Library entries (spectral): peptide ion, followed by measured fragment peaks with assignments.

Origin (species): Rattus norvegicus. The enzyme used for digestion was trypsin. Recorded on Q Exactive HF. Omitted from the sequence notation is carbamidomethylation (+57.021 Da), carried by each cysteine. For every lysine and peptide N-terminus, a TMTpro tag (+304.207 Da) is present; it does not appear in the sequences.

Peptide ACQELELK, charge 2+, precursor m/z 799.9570
138.055 10
179.169 11
230.170 74
232.177 22
233.180 48
289.096 12
305.214 65 whole tag
323.225 15
348.256 37 a1
376.251 107 b1
388.288 18
418.139 16 int(CQE)
451.319 159 y1
508.287 19 a2
536.282 55 b2
564.403 133 y2
589.362 12
636.345 22 a3
664.341 68 b3
675.436 18 y3-H2O
693.446 101 y3
765.387 34 a4
790.951 30 precursor-H2O^2
793.383 196 b4
806.530 100 y4
875.373 14
878.471 29 a5
879.387 12
906.466 139 b5
917.563 12 y5-H2O
935.572 55 y5
988.455 13
992.468 12
1007.514 32 a6
1035.509 272 b6
1046.605 13 y6-NH3
1062.523 18
1063.631 30 y6
1066.536 17
1120.599 16 a7
1133.563 12
1137.575 15
1148.593 131 b7
1166.604 17
1205.601 18
1212.618 20
1223.662 70 y7
1294.699 52
1366.734 38
1369.744 43
1420.751 51
1423.761 68
1437.768 472
1441.780 560
1466.765 12
1469.775 12
1581.881 28
1598.905 999 precursor
ID confidence: 0.99